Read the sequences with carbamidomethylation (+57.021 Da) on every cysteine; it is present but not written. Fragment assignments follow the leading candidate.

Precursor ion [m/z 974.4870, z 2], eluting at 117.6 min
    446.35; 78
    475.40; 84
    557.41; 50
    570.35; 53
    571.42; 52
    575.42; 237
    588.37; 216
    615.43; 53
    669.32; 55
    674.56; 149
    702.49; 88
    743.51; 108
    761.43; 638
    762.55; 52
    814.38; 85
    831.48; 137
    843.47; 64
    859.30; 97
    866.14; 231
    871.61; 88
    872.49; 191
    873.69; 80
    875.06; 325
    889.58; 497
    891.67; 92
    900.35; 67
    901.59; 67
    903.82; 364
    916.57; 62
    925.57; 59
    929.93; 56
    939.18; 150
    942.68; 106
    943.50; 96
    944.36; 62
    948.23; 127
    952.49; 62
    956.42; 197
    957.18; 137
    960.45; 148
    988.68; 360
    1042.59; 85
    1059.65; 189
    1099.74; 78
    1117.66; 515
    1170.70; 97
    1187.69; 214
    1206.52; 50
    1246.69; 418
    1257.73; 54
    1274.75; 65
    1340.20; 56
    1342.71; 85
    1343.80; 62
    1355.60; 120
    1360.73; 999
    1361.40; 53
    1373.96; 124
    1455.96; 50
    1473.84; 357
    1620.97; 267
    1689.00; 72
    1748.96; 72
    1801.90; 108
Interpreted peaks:
446.35  y4
475.40  b4
557.41  y5-H2O
570.35  b5-H2O
575.42  y5
588.37  b5
674.56  y6
702.49  b6
743.51  y7-H2O
761.43  y7
762.55  y7 isotope
814.38  b7-NH3
831.48  b7
866.14  y15-H2O++
871.61  y8-H2O
872.49  y8-NH3
875.06  y15++
889.58  y8
939.18  y16++
942.68  b8-H2O
960.45  b8
988.68  y9
1042.59  b9-NH3
1059.65  b9
1099.74  y10-H2O
1117.66  y10
1170.70  b10-NH3
1187.69  b10
1246.69  y11
1257.73  b11-NH3
1274.75  b11
1342.71  y12-H2O
1360.73  y12
1455.96  y13-H2O
1473.84  y13
1620.97  y14
1689.00  b15
1748.96  y15
1801.90  b16
Call: AQQFINEEVQSVEDAIK [near certain, 99%]
Modified residues: none
Chemical formula: C84H134N22O31
Backbone bonds with an ion: 15 of 16
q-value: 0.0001
Source protein: S1 RNA binding domain protein (NWMN_1969, A0A0H3KHW5)
Protein positions: 142-158

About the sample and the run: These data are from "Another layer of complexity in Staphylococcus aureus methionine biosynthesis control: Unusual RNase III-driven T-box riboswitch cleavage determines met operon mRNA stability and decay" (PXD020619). The sample originates from Staphylococcus aureus subsp. aureus str. Newman. Protease used: trypsin. Frag. method: CID. MS2 resolution: low (0.5 m/z tolerance).